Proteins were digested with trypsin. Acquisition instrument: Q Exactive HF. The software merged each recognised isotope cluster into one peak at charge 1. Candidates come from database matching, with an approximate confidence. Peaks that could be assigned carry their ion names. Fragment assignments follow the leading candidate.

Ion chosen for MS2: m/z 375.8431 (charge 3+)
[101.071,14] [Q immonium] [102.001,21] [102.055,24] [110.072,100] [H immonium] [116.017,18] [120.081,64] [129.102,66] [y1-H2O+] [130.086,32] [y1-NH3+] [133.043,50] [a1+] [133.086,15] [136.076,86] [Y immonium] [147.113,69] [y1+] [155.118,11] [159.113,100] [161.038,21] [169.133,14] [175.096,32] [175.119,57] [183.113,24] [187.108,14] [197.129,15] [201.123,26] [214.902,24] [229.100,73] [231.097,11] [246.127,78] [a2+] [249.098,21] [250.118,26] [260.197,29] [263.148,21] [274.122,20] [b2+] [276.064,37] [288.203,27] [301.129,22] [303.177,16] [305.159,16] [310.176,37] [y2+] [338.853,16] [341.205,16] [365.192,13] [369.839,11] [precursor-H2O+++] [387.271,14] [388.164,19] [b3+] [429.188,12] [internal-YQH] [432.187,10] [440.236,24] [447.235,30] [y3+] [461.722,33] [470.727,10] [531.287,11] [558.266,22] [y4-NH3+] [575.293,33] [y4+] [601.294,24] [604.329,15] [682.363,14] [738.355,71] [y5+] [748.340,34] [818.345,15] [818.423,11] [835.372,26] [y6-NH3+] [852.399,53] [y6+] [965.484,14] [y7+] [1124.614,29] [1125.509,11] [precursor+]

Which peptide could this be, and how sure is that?
C[+57.0215]LNYQHYK [confident, 99%]